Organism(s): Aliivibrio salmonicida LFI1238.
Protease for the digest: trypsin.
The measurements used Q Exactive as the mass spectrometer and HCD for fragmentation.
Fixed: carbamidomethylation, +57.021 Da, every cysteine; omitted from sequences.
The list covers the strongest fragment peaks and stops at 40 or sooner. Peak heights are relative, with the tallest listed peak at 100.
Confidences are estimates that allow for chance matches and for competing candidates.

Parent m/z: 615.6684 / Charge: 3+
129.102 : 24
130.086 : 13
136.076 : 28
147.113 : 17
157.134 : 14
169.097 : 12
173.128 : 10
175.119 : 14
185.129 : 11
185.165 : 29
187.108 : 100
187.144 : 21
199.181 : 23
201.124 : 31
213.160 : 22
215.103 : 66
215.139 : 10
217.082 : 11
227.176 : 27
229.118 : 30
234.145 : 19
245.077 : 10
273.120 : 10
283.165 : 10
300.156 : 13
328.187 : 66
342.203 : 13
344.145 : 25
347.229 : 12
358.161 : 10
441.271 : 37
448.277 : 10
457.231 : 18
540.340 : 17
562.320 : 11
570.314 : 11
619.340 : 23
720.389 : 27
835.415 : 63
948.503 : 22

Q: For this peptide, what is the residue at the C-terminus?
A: That is lysine (K).

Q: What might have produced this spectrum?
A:
- DVLLVEDIIDTGNTLSK (near certain)

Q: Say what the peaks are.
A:
129.102: y1-H2O
130.086: y1-NH3
147.113: y1
173.128: int. LS-CO
185.165: int. VL-CO
187.108: a2
187.144: int. TL-CO
199.181: int. LL-CO
201.124: int. LS
213.160: int. VL
215.103: b2
215.139: int. TL
217.082: int. DT
227.176: int. LL
229.118: int. VE
234.145: y2
245.077: int. ED
273.120: int. TGN
328.187: b3
342.203: int. LVE
344.145: int. VED
347.229: y3
358.161: int. EDI
441.271: b4
448.277: y4
457.231: int. LVED
540.340: b5
562.320: y5
619.340: y6
720.389: y7
835.415: y8
948.503: y9

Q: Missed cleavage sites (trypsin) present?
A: Zero.

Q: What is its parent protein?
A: Hypoxanthine phosphoribosyltransferase (hpt, B6ELF0), residues 93 to 109.

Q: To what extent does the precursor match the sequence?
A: The computed m/z is 615.6666; the error is therefore +3.0 ppm.

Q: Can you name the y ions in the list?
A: y1, y2, y3, y4, y5, y6, y7, y8 and y9.